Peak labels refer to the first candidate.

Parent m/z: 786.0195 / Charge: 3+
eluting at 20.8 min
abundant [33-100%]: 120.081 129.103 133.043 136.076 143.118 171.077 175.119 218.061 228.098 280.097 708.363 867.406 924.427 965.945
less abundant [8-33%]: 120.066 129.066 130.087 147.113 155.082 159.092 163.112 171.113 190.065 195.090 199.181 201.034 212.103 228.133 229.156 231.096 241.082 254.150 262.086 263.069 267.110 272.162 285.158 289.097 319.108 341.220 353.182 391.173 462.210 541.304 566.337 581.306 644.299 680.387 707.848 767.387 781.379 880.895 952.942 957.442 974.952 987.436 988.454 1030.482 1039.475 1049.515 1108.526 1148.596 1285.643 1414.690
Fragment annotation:
| m/z | ion |
|---|---|
| 120.066 | y1 |
| 280.097 | y2 |
| 171.113 | b2 |
| 272.162 | b3 |
| 708.363 | b7 |
| 1049.515 | b10 |
| 1148.596 | b11 |
| 1285.643 | b12 |
| 1414.690 | b13 |
| 707.848 | b13²⁺ |
| 781.379 | b14²⁺ |
| 867.406 | b16²⁺ |
| 924.427 | b17²⁺ |
| 974.952 | b18²⁺ |
| 262.086 | y2-H2O |
| 319.108 | y3-H2O |
| 254.150 | b3-H2O |
| 965.945 | b18-H2O²⁺ |
| 143.118 | a2 |
| 289.097 | int. AGC(+57.02) |
| 120.081 | F immonium |
| 133.043 | C(cam) immonium |
Ranking:
#1 GLTEGLHGFHVHEFGDNTAGC(+57.02)T, 99%
Molecular formula: C101H146N30O34S; Mass error: +1.2 ppm; Cleavages seen: 13 of 21; From protein: Superoxide dismutase [Cu-Zn] (SOD1, P00441); Location: 38-59; Species: Homo sapiens; Measured neutral mass: 2355.037 Da; Residues whose order the peaks leave open: G1-L2, E4-H7, G8-H10, G15-D16, A19-G20

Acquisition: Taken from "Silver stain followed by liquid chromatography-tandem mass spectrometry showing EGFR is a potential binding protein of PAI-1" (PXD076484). Sample from Homo sapiens. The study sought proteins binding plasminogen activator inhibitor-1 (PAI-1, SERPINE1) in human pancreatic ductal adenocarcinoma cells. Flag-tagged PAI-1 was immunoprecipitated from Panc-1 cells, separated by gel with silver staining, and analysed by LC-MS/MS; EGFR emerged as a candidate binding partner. Recorded for this sample: strain: Panc-1; material: pancreatic ductal adenocarcinoma cells; treatment: pull-down with bait Flag-PAI-1; extract: anti-Flag immunoprecipitate. The enzyme used for digestion was trypsin. Setup: Q Exactive Plus, HCD.